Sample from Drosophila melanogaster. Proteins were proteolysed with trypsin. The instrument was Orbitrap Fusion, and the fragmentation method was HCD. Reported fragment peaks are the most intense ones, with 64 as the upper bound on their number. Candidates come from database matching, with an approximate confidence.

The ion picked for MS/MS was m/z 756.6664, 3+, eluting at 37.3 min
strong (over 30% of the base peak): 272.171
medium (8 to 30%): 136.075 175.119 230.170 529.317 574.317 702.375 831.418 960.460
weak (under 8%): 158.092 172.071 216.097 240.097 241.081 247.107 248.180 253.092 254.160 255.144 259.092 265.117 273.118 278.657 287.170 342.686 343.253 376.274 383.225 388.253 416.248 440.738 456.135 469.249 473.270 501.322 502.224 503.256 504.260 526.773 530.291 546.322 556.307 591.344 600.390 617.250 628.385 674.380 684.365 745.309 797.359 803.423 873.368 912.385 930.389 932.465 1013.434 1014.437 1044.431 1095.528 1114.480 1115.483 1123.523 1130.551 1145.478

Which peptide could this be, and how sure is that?
1. (+229.16)-WGTQEEYTNGQQDDDPR (0.90)

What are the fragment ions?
{"y1": 175.12, "y2": 272.17, "y4": 502.22, "y5": 617.25, "y6": 745.31, "y7": 873.37, "y8": 930.39, "y9": 1044.43, "y10": 1145.48, "b1": 416.25, "b2": 473.27, "b3": 574.32, "b4": 702.38, "b5": 831.42, "b6": 960.46, "b7": 1123.52, "y1-NH3": 158.09, "y2-H2O": 254.16, "y2-NH3": 255.14, "y8-H2O": 912.39, "b3-H2O": 556.31, "b4-H2O": 684.37, "a1": 388.25, "a3": 546.32, "a4": 674.38, "a5": 803.42, "a6": 932.47, "a7": 1095.53, "internal NG": 172.07, "internal TN": 216.10, "internal EE-H2O": 241.08, "internal YT-H2O": 247.11, "internal EE": 259.09, "internal YT": 265.12, "internal TNG": 273.12, "immonium Y": 136.08, "tag ion": 230.17}

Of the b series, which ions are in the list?
b1, b2, b3, b4, b5, b6 and b7.

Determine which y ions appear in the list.
y1, y2, y4, y5, y6, y7, y8, y9 and y10.

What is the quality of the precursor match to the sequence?
The expected m/z is 756.6716, making the error -6.9 ppm.

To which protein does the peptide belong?
Fasciclin-2 (Fas2, P34082), residues 358 to 374; the same sequence is also encoded elsewhere (other genes: 1).